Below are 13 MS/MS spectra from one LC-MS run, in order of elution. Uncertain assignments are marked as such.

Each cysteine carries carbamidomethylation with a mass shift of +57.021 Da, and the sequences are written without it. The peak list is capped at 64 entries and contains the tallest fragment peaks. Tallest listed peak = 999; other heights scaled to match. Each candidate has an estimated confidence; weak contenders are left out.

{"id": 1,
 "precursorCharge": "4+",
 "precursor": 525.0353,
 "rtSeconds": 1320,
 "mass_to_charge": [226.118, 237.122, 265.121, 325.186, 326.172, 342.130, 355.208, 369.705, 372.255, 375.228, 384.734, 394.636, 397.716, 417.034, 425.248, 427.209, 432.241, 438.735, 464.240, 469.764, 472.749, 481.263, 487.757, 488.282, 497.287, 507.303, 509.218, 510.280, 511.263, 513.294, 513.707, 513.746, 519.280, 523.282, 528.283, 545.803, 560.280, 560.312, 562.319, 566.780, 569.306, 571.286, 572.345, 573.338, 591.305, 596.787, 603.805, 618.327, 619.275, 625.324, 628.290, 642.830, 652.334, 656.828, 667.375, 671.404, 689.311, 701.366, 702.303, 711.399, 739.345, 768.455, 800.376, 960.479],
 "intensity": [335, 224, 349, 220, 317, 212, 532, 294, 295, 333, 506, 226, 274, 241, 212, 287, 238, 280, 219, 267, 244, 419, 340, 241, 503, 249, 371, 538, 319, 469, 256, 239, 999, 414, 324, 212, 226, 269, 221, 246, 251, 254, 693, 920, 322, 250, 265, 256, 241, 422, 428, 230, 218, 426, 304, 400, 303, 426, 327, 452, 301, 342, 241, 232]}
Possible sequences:
1. RKPMPTPQTYEPVEAKPK	high, 90%
Monoisotopic mass: 2096.1088 Da
Neutral mass: 2096.112 Da
What each peak is:
  326.172 internal EPV
  372.255 y3
  384.734 y7²⁺
  510.280 b9-H2O²⁺
  513.294 b4
  519.280 b9²⁺
  572.345 y5
  656.828 b11-NH3²⁺
  671.404 y6
  711.399 b6
  768.455 y7

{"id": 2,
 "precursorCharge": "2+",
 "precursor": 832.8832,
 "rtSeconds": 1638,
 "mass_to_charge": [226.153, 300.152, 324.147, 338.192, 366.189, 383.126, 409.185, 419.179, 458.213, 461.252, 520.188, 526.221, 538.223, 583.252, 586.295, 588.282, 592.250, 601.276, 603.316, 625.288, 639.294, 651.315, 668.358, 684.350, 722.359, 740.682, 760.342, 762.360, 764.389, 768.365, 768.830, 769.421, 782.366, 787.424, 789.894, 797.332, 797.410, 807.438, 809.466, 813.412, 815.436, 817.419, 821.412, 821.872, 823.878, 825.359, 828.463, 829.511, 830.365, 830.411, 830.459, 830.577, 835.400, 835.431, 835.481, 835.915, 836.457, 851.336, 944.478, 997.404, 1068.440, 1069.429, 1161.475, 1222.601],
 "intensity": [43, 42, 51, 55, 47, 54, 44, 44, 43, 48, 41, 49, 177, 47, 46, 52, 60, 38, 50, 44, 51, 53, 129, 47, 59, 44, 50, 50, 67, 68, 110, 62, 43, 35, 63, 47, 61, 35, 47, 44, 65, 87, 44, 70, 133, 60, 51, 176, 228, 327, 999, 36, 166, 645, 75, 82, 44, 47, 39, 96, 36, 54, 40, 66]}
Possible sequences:
1. KPEEIAFEEECQR	high, 90%
Monoisotopic mass: 1663.7512 Da
Neutral mass: 1663.752 Da
What each peak is:
  226.153 b2
  526.221 y8-NH3²⁺
  592.250 y4
  668.358 b6
  768.830 y12²⁺
  797.410 b7-H2O
  815.436 b7
  823.878 prec-H2O²⁺
  944.478 b8
  997.404 y7
  1068.440 y8

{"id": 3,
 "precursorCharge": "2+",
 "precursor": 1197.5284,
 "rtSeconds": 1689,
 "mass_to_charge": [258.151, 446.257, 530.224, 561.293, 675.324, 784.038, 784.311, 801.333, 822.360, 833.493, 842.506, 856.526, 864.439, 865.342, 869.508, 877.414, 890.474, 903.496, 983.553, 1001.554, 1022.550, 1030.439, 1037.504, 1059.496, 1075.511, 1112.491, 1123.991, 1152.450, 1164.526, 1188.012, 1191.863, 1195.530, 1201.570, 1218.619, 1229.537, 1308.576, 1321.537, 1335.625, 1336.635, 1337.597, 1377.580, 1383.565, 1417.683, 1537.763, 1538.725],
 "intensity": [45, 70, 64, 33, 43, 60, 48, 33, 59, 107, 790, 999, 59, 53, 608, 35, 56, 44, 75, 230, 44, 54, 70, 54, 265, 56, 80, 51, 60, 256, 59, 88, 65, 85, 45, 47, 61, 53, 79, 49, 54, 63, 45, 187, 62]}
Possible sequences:
1. TAENNGDVTQNSNQVM(+15.99)NDIGEK	high, 90%
Monoisotopic mass: 2393.0401 Da
Neutral mass: 2393.042 Da
What each peak is:
  446.257 y4
  530.224 b5
  561.293 y5
  675.324 y6
  784.311 b8-NH3
  801.333 b8
  822.360 y7
  1030.439 b10

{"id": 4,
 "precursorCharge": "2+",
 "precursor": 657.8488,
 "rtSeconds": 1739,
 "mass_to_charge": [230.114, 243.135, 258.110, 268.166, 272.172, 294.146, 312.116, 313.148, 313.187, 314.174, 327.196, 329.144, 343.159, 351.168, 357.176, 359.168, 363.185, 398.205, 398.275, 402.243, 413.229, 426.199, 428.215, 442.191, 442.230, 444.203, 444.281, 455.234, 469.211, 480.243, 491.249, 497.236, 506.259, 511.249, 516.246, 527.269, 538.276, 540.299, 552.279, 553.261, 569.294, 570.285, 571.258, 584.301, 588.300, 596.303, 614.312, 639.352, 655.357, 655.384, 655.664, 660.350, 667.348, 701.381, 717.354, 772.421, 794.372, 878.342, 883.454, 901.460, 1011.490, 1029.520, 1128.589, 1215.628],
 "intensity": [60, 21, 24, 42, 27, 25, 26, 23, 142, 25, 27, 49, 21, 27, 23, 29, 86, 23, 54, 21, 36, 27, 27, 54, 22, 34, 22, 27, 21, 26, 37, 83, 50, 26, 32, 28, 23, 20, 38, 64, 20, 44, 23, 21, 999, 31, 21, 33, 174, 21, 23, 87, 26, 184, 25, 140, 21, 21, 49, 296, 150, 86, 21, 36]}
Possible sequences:
1. NISLADLDPGTAK	low, 50%
2. NISLADLPDGTAK	very low, 5%
Neutral mass: 1313.683 Da
What each peak is for the leading candidate:
  230.114 internal GTA
  570.285 y6-H2O
  588.300 y6
  596.303 b6-H2O
  614.312 b6
  701.381 y7

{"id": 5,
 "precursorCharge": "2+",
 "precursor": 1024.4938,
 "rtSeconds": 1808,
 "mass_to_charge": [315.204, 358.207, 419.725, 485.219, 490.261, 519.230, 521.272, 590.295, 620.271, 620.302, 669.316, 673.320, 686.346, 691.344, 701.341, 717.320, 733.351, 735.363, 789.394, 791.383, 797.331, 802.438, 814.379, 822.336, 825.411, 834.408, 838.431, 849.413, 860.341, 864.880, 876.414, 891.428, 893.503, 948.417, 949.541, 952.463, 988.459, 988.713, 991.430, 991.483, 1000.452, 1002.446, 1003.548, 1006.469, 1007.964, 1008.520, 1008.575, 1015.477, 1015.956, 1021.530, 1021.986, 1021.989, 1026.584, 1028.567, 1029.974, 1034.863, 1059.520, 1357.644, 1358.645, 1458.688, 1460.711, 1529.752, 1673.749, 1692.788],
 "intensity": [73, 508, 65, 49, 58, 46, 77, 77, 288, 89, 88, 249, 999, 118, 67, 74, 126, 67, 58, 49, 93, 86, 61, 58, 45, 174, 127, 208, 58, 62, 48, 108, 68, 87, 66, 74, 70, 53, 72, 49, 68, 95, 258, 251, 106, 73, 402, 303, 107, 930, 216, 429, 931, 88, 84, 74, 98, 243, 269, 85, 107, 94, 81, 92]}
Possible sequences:
1. NSFVAATPSNPQNQAYPNK	high, 90%
Monoisotopic mass: 2046.9759 Da
Neutral mass: 2046.973 Da
What each peak is:
  358.207 y3
  521.272 y4
  590.295 b6
  673.320 b7-H2O
  691.344 b7
  834.408 y7
  1015.477 prec-H2O²⁺
  1059.520 y9
  1357.644 y12
  1358.645 y12 13C
  1458.688 y13
  1529.752 y14
  1673.749 b16-NH3

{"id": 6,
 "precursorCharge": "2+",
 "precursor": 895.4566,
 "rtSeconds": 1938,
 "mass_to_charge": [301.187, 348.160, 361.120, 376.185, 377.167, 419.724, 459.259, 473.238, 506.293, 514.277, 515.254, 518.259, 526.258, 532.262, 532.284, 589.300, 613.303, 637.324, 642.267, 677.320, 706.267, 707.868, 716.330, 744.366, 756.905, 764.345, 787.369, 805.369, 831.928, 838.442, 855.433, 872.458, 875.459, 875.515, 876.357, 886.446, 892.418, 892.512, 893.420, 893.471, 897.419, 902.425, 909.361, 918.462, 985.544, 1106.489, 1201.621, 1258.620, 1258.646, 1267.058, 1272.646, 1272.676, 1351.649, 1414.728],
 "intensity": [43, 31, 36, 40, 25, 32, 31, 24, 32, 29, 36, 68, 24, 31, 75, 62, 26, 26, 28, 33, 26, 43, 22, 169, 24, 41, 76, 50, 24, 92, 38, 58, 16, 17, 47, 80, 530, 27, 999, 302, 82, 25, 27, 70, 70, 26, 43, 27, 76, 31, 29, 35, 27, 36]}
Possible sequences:
1. EFVAAASELKPDSGVNR	high, 90%
Monoisotopic mass: 1788.9006 Da
Neutral mass: 1788.899 Da
What each peak is:
  376.185 b3
  514.277 y5-H2O
  515.254 y5-NH3
  518.259 b5
  532.284 y5
  589.300 b6
  707.868 y14²⁺
  744.366 y7
  787.369 b8-H2O
  805.369 b8
  855.433 y8-NH3
  872.458 y8
  886.446 prec-H2O²⁺
  918.462 b9
  985.544 y9
  1201.621 y11
  1258.620 b12
  1272.646 y12
  1414.728 y14

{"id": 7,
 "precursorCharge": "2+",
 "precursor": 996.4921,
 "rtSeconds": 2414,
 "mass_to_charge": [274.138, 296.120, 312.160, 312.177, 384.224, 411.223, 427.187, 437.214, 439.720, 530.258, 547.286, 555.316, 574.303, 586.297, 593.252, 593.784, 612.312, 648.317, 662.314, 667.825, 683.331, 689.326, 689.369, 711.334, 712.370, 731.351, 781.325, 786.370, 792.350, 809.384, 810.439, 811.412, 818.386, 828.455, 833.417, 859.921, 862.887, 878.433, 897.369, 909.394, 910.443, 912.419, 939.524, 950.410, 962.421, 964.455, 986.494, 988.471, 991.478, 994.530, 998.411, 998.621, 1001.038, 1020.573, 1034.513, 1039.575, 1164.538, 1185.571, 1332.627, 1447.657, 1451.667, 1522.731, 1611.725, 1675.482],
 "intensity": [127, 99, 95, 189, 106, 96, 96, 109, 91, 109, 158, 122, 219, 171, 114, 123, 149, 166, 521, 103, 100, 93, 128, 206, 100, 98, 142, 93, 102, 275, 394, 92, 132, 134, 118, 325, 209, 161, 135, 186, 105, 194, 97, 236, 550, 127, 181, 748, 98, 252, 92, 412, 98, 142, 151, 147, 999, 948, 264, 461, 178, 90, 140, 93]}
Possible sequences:
1. SSVPVASSLPGIGM(+15.99)DSMAAAK	low, 50%
2. SSVPVASSLPGIGMDSM(+15.99)AAAK	low, 40%
Neutral mass: 1990.970 Da
What each peak is for the leading candidate:
  274.138 b3
  810.439 b9-H2O
  811.412 y17²⁺
  828.455 b9
  859.921 y18²⁺
  897.369 y9
  1164.538 y12
  1451.667 y15
  1522.731 y16

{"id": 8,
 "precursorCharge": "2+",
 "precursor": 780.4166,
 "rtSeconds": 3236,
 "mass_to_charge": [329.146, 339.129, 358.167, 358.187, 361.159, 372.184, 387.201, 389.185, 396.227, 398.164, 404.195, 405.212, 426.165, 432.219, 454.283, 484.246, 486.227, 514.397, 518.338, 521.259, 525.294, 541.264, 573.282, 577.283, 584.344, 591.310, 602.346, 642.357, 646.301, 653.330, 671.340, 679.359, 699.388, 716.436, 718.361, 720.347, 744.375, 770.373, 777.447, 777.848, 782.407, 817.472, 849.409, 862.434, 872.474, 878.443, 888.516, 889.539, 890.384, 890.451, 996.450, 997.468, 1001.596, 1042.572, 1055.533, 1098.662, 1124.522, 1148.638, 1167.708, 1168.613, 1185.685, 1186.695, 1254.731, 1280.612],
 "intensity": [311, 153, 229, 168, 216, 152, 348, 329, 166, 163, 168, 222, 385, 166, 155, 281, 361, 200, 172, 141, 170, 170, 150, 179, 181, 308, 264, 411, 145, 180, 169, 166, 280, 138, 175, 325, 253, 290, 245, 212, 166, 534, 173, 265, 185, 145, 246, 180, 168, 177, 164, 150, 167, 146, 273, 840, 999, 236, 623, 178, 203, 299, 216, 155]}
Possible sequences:
1. GSTESPLATLSDLLR	high, 90%
Monoisotopic mass: 1558.8203 Da
Neutral mass: 1558.819 Da
What each peak is:
  584.344 y11-H2O²⁺
  699.388 y13-H2O²⁺
  716.436 y6
  817.472 y7
  888.516 y8
  1001.596 y9
  1098.662 y10
  1185.685 y11

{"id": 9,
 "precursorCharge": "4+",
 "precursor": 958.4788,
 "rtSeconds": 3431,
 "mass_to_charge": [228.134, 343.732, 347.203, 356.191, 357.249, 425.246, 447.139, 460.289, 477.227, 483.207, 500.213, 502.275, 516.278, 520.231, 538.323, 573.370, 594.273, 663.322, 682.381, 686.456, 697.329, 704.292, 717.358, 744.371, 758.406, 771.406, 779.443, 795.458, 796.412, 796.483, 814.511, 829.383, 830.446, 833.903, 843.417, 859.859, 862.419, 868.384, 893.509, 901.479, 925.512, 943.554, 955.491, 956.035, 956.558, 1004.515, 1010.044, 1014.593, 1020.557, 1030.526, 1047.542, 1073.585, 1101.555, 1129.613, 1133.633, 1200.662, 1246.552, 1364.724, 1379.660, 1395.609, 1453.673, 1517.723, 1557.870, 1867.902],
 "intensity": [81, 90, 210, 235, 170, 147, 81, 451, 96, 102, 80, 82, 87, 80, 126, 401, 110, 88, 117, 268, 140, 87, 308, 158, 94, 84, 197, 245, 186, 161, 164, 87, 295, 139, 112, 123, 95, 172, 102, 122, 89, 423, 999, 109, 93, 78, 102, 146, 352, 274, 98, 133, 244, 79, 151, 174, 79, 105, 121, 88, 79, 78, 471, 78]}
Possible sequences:
1. IKPTSSFELAYNTACSLIENNNYADAEQLLLTAR	high, 90%
Monoisotopic mass: 3829.8833 Da
Neutral mass: 3829.886 Da
What each peak is:
  343.732 y6²⁺
  347.203 y3
  460.289 y4
  502.275 b9²⁺
  573.370 y5
  686.456 y6
  796.412 y14²⁺
  814.511 y7
  943.554 y8
  1014.593 y9
  1129.613 y10
  1200.662 y11
Probably co-isolated: NLQPVEVLPLLPYFDR (2+, m/z 957.03): b2 228.134, b3 356.191, y5 697.329, b8 893.509, y9 1133.633, y13 1557.870

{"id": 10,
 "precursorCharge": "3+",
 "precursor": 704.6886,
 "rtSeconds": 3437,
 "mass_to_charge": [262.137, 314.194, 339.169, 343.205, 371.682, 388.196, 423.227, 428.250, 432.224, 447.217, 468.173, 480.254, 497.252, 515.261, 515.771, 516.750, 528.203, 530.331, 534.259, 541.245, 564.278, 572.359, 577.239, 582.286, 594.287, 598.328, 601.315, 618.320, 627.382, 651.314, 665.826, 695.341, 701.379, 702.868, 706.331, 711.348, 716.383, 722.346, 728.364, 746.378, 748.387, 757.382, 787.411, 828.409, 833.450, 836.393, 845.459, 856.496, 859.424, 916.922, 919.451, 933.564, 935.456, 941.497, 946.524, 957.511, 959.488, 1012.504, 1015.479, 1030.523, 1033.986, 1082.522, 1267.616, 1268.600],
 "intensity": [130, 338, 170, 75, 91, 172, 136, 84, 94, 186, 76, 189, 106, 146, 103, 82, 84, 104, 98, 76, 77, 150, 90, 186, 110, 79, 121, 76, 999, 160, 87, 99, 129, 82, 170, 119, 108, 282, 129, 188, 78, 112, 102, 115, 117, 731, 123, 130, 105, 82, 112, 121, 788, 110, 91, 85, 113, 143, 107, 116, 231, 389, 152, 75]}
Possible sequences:
1. QNLAATFVNAFVNAGFGQDK	very high, 99%
Monoisotopic mass: 2111.0436 Da
Neutral mass: 2111.044 Da
What each peak is:
  262.137 y2
  339.169 b3-NH3
  432.224 internal FVNA
  447.217 y4
  480.254 b5-H2O
  582.286 b6-NH3
  594.287 y5
  651.314 y6
  722.346 y7
  728.364 b7-H2O
  746.378 b7
  757.382 y14²⁺
  828.409 b8-NH3
  836.393 y8
  845.459 b8
  935.456 y9
  941.497 b9-H2O
  959.488 b9
  1012.504 b10-H2O
  1030.523 b10
  1082.522 y10
  1267.616 y12

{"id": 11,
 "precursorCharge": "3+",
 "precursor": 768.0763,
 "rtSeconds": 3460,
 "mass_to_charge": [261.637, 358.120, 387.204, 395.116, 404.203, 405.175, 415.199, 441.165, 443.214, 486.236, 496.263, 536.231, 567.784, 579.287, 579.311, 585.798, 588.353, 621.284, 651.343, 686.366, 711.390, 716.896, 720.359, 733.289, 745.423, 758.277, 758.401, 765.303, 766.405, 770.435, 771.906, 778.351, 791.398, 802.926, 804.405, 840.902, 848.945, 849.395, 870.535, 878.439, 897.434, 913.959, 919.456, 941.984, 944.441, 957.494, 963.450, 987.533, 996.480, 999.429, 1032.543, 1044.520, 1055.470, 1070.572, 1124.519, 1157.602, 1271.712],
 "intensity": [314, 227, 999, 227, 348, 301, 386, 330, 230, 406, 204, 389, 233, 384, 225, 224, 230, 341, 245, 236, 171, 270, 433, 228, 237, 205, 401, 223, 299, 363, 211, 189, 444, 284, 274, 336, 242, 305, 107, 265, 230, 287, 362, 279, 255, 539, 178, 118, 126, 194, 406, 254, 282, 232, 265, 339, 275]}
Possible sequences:
1. STGLDKLEEALLLQAVDMDLK	high, 90%
Monoisotopic mass: 2301.2138 Da
Neutral mass: 2301.207 Da
What each peak is:
  443.214 internal LEEA
  579.311 b11²⁺
  621.284 y5
  720.359 y6
  791.398 y7
  919.456 y8
  1032.543 y9
  1044.520 b10
  1157.602 b11

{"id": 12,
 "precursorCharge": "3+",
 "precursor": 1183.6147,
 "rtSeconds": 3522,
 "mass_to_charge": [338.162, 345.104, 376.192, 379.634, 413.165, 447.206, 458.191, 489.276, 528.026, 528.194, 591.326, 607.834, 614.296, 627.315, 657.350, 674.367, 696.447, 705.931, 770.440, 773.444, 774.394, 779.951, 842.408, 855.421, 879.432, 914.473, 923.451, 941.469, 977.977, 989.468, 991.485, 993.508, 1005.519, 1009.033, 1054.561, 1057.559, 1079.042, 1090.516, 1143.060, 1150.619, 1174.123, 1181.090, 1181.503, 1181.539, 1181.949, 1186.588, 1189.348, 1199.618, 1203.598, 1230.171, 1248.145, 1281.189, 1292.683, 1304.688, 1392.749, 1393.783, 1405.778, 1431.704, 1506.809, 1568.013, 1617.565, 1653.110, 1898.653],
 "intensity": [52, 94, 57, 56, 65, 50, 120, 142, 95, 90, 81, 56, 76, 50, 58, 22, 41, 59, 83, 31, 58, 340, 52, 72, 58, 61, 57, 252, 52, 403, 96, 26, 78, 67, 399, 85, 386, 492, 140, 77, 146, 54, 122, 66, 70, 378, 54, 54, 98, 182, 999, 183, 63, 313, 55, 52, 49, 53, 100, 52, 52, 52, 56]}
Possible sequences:
1. SNIMPADLVLPLQPSQVNSLEVITPETAETWR	high, 90%
Monoisotopic mass: 3547.8232 Da
Neutral mass: 3547.822 Da
What each peak is:
  614.296 b6
  842.408 b8
  941.469 b9
  989.468 y8
  1054.561 b10
  1079.042 y19²⁺
  1090.516 y9
  1143.060 y20²⁺
  1186.588 y10-NH3
  1199.618 y21²⁺
  1203.598 y10
  1248.145 y22²⁺
  1304.688 y23²⁺
  1392.749 b13
  1431.704 y12

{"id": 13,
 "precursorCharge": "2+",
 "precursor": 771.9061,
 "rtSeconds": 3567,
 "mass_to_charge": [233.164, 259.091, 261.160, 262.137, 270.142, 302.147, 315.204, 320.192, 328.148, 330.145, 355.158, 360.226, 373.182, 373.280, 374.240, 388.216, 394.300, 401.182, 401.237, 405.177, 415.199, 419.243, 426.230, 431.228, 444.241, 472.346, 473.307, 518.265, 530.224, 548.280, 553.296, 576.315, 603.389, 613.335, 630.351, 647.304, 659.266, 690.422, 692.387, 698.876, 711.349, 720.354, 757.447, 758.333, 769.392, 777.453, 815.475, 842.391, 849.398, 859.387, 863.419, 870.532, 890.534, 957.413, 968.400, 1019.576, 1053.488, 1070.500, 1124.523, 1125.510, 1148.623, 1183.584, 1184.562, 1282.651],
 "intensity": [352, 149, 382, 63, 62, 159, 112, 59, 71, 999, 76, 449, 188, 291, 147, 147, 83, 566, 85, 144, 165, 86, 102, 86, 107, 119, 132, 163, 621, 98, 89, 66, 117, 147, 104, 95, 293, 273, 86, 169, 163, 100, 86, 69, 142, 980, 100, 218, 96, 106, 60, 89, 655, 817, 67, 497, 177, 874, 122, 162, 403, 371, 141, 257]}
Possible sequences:
1. LFVLLDMYEIMR	very high, 99%
Monoisotopic mass: 1541.7986 Da
Neutral mass: 1541.798 Da
What each peak is:
  233.164 a2
  261.160 b2
  360.226 b3
  419.243 y3
  473.307 b4
  548.280 y4
  711.349 y5
  842.391 y6
  957.413 y7
  1070.500 y8
  1183.584 y9
  1282.651 y10

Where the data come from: Species of origin: Arabidopsis thaliana. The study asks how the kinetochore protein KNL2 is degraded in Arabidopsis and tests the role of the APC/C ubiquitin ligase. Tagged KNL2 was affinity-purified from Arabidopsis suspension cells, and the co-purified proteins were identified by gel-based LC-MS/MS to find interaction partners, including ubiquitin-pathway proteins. Sample details: extract: IgG bead affinity purification, in-gel tryptic digest. The protease used was trypsin. These spectra were measured on maXis.